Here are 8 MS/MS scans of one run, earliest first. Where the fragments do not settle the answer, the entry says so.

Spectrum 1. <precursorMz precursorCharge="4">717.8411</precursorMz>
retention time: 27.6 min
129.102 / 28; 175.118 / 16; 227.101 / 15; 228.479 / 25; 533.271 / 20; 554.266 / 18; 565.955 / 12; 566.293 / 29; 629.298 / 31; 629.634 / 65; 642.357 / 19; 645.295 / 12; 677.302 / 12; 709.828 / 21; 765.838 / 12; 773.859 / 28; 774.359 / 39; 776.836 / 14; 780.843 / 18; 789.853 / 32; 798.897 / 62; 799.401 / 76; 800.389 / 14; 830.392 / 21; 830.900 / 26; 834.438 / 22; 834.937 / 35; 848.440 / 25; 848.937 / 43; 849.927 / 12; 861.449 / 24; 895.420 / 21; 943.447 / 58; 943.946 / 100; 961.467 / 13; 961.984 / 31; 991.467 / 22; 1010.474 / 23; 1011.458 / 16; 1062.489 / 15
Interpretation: IREEELCHHSSSSTPLAADKESQGEK
Estimated confidence: 0.60
Alternatives: none of these, 0.40
Precursor neutral mass: 2867.335 Da
Assignments:
677.302	y6
991.467	y9 +ADK
1062.489	y10 +A
1010.474	b8
774.359	b21 3+
129.102	y1-H2O
789.853	b14-H2O 2+
895.420	b16-NH3 2+

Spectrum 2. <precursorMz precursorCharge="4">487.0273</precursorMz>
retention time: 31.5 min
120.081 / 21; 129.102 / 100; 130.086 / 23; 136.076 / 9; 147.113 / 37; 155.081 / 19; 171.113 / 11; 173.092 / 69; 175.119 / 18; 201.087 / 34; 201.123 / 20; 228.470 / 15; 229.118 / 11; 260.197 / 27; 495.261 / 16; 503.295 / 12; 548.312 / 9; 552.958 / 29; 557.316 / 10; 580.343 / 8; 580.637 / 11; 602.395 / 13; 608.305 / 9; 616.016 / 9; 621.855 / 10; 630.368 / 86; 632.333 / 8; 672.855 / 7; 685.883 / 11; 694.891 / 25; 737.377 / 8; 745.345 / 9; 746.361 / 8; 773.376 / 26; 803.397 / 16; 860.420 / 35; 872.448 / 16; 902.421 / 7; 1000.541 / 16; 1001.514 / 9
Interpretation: VEVVERKEHLHTDILK
Estimated confidence: 0.90
PTMs: none | Formula: C86H145N25O26 | Taxon: Homo sapiens | Precursor neutral mass: 1944.080 Da | Residues the ladder does not order: V3-I14
Assignments:
147.113	y1 +K
260.197	y2 +L
616.016	y15 3+
229.118	b2 +VE
129.102	y1-H2O
130.086	y1-NH3
201.123	a2

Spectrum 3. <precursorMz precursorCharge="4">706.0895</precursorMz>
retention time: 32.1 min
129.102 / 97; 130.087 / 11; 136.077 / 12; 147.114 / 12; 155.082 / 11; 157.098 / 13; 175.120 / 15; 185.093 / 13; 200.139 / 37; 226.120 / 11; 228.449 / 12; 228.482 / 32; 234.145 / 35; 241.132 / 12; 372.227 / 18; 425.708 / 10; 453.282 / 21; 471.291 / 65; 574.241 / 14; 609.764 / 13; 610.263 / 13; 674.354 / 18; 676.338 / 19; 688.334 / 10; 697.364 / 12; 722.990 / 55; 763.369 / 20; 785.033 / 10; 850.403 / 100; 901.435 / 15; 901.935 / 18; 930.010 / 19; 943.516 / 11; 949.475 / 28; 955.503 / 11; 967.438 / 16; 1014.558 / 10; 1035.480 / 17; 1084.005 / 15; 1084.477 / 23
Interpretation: ATAKVPSPPDEHQEAENAVSSGNRDSK
Estimated confidence: 0.90
PTMs: none | Formula: C115H185N37O46 | Taxon: Homo sapiens | Precursor neutral mass: 2820.329 Da | Residues the ladder does not order: T2-K4, P6-S7, P9-N17, G22-D25
Assignments:
147.114	y1 +K
234.145	y2 +S
676.338	y6
226.120	y6 3+
763.369	y7 +S
850.403	y8 +S
425.708	y8 2+
949.475	y9 +V
1035.480	y19 2+
1084.005	y20 2+ +P
722.990	y20 3+
688.334	y26 4+
372.227	b4
471.291	b5 +V
901.435	b17 2+
129.102	y1-H2O
130.087	y1-NH3
155.082	b2-H2O
453.282	b5-H2O
157.098	int PS-CO
185.093	int PS
200.139	int AK
901.935	b17 2+ iso1

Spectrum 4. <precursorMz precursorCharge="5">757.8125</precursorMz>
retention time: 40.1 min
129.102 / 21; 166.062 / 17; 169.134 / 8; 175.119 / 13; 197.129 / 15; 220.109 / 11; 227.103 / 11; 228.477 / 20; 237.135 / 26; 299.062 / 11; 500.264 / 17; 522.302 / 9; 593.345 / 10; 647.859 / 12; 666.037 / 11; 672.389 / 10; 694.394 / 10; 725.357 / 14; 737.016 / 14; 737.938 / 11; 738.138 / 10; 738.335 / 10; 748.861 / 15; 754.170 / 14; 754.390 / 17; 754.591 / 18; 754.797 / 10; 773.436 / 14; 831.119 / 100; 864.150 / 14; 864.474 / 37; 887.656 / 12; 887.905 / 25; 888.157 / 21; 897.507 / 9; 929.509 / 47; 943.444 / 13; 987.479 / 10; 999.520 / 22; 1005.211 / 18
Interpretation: NRSSVKTPEPVVPTAPELRPSTSTDRPVTPKPTSR
Estimated confidence: 0.60
Alternatives: none of these, 0.40
Precursor neutral mass: 3784.026 Da
Assignments:
175.119	y1 +R
666.037	y18 3+
831.119	y23 3+
864.150	y24 3+ +V
929.509	y26 3+ +PV
672.389	b6
773.436	b7 +T
999.520	b9 +PE
500.264	b9 2+
647.859	b12 2+ +PVV
593.345	int PELRP

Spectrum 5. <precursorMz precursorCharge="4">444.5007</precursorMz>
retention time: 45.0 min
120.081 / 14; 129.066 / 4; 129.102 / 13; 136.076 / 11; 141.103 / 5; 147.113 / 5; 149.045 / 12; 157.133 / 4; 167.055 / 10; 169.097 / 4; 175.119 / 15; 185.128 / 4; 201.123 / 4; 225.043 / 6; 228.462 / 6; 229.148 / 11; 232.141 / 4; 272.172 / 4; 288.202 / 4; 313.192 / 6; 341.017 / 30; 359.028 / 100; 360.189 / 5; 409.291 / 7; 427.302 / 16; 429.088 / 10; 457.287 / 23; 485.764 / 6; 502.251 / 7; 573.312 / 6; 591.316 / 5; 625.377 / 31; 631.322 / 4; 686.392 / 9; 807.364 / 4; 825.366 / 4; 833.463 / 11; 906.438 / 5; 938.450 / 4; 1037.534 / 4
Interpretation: LDQTHLETVIPAPGKR
Estimated confidence: 0.90
PTMs: none | Formula: C78H131N23O24 | Taxon: Homo sapiens | Precursor neutral mass: 1773.974 Da | Residues the ladder does not order: L1-T8, P11-A12, P13-K15
Assignments:
175.119	y1 +R
457.287	y4 +PGK
229.148	y4 2+
625.377	y6 +PA
313.192	y6 2+
938.450	b8
1037.534	b9 +V
201.123	a2

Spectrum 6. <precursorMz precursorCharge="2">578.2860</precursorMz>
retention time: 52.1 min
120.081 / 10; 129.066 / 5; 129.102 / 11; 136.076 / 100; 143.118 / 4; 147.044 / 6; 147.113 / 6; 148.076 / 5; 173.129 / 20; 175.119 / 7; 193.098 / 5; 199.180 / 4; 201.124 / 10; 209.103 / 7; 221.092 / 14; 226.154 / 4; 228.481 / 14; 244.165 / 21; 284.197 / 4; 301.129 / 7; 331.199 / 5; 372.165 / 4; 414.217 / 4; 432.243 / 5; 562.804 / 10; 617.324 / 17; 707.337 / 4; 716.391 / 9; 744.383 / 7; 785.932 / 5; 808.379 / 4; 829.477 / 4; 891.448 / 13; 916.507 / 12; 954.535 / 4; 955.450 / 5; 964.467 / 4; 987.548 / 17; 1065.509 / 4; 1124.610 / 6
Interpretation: TVFCM(+15.99)QLAAR
Estimated confidence: 0.90
PTMs: oxidation on M5 | Formula: C49H82N14O14S2 | Precursor neutral mass: 1154.557 Da | Residues the ladder does not order: T1-V2, C4-A9
Assignments:
175.119	y1 +R
808.379	y7
955.450	y8 +F
201.124	b2 +TV
744.383	y7-CH4SO
891.448	y8-CH4SO
173.129	a2
120.081	immonium F
Further peaks fit a co-eluting peptide: YGLIYHASLVGQTSPK, 3+, precursor 578.65. Ions: y1 147.113, b2 221.092, y2 244.165, y3 331.199, y4 432.243, y6 617.324, y7 716.391, y8 829.477, y9 916.507, y10 987.548, y11 1124.610

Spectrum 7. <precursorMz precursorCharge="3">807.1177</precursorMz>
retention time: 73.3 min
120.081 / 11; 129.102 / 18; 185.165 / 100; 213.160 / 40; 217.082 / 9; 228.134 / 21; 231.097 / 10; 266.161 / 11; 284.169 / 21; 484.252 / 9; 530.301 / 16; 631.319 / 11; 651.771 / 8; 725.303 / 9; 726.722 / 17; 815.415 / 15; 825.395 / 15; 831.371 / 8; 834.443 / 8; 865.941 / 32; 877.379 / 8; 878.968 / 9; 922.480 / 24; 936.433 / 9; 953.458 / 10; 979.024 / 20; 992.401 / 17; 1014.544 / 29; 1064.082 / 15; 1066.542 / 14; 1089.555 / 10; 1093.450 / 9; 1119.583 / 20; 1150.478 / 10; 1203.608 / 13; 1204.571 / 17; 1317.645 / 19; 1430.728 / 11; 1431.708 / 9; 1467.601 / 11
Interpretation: KLPPGGIPGIDLSDPKQLAEFAR
Estimated confidence: 0.60
Alternatives: none of these, 0.40
Precursor neutral mass: 2418.331 Da
Assignments:
834.443	y7
530.301	y9 2+ +PK
631.319	y11 2+ +SD
878.968	y16 2+
726.722	y21 3+
120.081	immonium F

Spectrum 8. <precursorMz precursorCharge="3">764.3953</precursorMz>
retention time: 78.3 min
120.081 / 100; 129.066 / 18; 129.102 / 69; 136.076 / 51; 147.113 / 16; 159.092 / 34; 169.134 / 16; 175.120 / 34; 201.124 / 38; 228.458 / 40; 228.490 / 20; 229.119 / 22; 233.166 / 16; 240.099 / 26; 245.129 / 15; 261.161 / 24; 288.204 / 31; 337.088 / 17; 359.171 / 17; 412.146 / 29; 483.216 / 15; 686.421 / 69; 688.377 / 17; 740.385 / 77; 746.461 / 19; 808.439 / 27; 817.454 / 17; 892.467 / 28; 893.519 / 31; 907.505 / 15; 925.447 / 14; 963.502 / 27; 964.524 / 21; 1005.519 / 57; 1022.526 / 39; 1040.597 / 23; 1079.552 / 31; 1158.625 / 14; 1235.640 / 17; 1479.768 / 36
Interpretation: EQGDVIGIPFNVDVSSFPSRK
Estimated confidence: 0.90
PTMs: none | Formula: C102H159N27O33 | Taxon: Homo sapiens | Precursor neutral mass: 2290.164 Da | Residues the ladder does not order: E1-I8, P9-F10, N11-V12, S15-R20
Assignments:
147.113	y1 +K
808.439	y7
907.505	y8 +V
1022.526	y9 +D
1235.640	y11 +NV
1479.768	y13 +PF
740.385	y13 2+
129.102	y1-H2O
1005.519	y9-NH3
240.099	b2-H2O
412.146	b4-H2O
359.171	int PFN
120.081	immonium F

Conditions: Organism: Homo sapiens. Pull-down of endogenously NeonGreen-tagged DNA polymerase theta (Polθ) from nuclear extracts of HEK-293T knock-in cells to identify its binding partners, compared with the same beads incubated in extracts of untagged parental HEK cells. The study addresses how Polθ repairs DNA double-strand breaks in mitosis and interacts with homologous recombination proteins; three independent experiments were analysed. Recorded for this sample: strain: HEK-293T; material: nuclear extract; extract: mNeonGreen-Trap immunoprecipitation. Proteolytic enzyme: trypsin. MS2 spectra: HCD, acquired on Orbitrap Exploris 480.